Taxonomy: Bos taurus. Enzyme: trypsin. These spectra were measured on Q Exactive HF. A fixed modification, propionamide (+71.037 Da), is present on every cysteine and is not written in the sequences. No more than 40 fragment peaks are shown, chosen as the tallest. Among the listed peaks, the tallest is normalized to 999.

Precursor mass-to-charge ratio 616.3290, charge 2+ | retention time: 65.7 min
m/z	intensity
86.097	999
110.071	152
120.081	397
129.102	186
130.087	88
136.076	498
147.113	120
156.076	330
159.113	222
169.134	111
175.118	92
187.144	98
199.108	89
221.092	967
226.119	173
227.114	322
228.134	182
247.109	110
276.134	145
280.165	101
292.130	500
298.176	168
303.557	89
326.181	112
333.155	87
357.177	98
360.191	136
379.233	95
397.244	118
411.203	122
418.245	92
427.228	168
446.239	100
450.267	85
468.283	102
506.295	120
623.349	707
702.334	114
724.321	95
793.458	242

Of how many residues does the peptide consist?
12 residues long.

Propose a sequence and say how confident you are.
YGAFGLPVTVAH - 0.99

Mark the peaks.
imm. L/I = 86.097 | imm. H = 110.071 | imm. F = 120.081 | imm. Y = 136.076 | y(1) = 156.076 | b(2) = 221.092 | y(2) = 227.114 | int(GAF) = 276.134 | int(PVT-18) = 280.165 | b(3) = 292.130 | int(PVT) = 298.176 | y(3) = 326.181 | int(GAFG) = 333.155 | int(PVTV) = 397.244 | y(4) = 427.228 | int(PVTVA) = 468.283 | y(6) = 623.349 | y(8) = 793.458